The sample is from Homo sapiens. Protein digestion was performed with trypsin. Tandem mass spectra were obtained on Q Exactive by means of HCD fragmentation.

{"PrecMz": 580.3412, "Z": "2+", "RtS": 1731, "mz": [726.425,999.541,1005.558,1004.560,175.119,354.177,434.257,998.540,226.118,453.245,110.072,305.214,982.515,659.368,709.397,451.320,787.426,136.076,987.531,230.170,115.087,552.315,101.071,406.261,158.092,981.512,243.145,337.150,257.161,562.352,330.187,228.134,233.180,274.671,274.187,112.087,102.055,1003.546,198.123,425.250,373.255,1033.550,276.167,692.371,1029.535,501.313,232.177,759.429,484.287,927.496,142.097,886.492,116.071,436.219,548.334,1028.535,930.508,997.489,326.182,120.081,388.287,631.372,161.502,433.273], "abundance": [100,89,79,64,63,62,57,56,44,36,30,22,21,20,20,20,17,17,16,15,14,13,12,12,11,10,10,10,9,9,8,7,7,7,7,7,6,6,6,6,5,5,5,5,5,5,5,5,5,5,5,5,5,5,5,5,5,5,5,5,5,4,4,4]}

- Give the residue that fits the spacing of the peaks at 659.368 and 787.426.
  The spacing of 128.058 matches glutamine (Q), whose residue mass is 128.059.

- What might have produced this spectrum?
  (tmtpro)-EPQQVVR
Confidence: 0.98

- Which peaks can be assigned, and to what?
  101.071: imm(Q); 102.055: imm(E); 112.087: imm(R-NH3); 158.092: y1-NH3; 175.119: y1; 257.161: y2-NH3; 274.187: y2; 305.214: whole tag; 354.177: int(PQQ); 373.255: y3; 406.261: a1; 434.257: b1; 453.245: int(PQQV); 484.287: y4-NH3; 501.313: y4; 552.315: int(PQQVV); 631.372: a3; 659.368: b3; 709.397: y6-NH3; 726.425: y6; 759.429: a4; 787.426: b4; 886.492: b5

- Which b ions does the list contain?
  b1, b3, b4 and b5.

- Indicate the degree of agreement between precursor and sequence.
  Since the calculated m/z is 580.3414, the error works out to -0.3 ppm.

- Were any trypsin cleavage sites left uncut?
  No site was missed.